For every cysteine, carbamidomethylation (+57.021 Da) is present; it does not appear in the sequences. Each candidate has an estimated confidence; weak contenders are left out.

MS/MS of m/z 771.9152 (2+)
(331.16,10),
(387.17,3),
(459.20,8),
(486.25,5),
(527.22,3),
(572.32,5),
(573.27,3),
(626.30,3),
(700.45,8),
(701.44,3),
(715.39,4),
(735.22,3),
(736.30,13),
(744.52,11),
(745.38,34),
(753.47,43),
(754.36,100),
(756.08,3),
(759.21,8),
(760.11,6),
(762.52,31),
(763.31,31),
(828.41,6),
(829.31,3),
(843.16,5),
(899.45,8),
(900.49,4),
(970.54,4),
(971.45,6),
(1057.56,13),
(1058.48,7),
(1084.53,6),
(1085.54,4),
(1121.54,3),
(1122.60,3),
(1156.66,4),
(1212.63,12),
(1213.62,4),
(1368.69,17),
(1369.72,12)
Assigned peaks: y3 +GVR at 331.16, y4 +Q at 459.20, y5 +L at 572.32, y6 +Q at 700.45, y7 +Q at 828.41, y8 +A at 899.45, y9 +A at 970.54, y10 +S at 1057.56, y11 +V at 1156.66, b4 at 387.17, b5 +V at 486.25, b6 +S at 573.27, b8 +AA at 715.39, b10 +QQ at 971.45, b11 +L at 1084.53, b12 +Q at 1212.63, b14 +GV at 1368.69, b7-H2O at 626.30, precursor-H2O++ at 763.31, y6 iso1 at 701.44, y7 iso1 at 829.31, y8 iso1 at 900.49, y10 iso1 at 1058.48, b11 iso1 at 1085.54, b12 iso1 at 1213.62, b14 iso1 at 1369.72
Call: DSALVSAAQQLQGVR
Chance of being right: 0.99
Could also be: n/a
Chemical formula: C64H111N21O23
Calculated monoisotopic mass: 1541.8162 Da
Mass error: -0.2 ppm
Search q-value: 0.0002
Precursor neutral mass: 1541.816 Da
Residues whose order the peaks leave open: D1-L4, G13-V14

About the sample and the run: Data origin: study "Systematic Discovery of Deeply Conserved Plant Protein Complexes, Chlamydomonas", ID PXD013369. The sample material stems from Chlamydomonas reinhardtii. Sample conditions: run type: fraction series; strain: UTEX 2337 (cell wall-less); material: whole cells; extract: nuclear extract (CelLytic PN kit); method: size exclusion fractionation (BioSep-SEC-s4000), Orbitrap Fusion; fraction: 14. Digest: trypsin. Expect fragment mass errors of up to 0.5 m/z.